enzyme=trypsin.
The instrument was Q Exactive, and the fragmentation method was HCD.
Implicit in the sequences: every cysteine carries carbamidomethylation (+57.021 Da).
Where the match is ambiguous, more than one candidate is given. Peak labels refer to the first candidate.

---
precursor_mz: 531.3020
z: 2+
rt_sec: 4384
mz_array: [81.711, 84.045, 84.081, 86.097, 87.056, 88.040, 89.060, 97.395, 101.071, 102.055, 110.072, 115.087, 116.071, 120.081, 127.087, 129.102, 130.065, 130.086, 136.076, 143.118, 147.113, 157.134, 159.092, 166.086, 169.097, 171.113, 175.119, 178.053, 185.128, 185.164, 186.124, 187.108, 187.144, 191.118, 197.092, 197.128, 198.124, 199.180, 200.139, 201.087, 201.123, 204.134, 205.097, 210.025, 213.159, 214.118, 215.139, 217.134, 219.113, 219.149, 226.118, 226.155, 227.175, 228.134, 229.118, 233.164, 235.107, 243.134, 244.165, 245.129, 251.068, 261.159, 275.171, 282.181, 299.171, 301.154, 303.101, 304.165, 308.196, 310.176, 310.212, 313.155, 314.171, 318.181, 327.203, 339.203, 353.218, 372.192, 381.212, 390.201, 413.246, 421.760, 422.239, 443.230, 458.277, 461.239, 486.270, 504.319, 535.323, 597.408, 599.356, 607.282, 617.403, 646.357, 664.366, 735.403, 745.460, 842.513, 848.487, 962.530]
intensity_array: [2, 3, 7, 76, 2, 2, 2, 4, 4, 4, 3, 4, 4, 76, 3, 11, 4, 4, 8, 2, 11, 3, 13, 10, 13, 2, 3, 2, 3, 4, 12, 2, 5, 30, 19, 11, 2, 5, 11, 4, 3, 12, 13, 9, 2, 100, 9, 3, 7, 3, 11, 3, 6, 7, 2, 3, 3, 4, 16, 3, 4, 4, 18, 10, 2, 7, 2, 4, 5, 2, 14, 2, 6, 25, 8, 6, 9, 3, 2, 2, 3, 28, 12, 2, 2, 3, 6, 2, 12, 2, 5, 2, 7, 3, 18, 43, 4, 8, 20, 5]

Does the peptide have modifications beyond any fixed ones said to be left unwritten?
No modifications to list.

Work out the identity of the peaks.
{"147.11": "y(1)", "204.13": "y(2)", "275.17": "y(3)", "422.24": "y(4)", "535.32": "y(5)", "664.37": "y(6)", "735.40": "y(7)", "848.49": "y(8)", "962.53": "y(9)", "214.12": "b(2)", "327.20": "b(3)", "129.10": "y(1)-H2O", "130.09": "y(1)-NH3", "187.11": "y(2)-NH3", "646.36": "y(6)-H2O", "197.09": "b(2)-NH3", "310.18": "b(3)-NH3", "381.21": "b(4)-NH3", "186.12": "a(2)", "157.13": "internal IA-CO", "185.13": "internal IA", "191.12": "internal FA-CO", "200.14": "internal NI-CO", "201.09": "internal AE", "215.14": "internal EL-CO", "219.11": "internal FA", "228.13": "internal NI", "233.16": "internal LF-CO", "243.13": "internal EL", "261.16": "internal LF", "299.17": "internal NIA", "314.17": "internal IAE", "372.19": "internal ELF-H2O", "390.20": "internal ELF", "461.24": "internal AELF", "84.05": "imm E-H2O", "84.08": "imm K-NH3", "86.10": "imm L/I", "87.06": "imm N", "102.06": "imm E", "120.08": "imm F"}

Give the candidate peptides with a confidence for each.
- VNIAELFAGK 0.99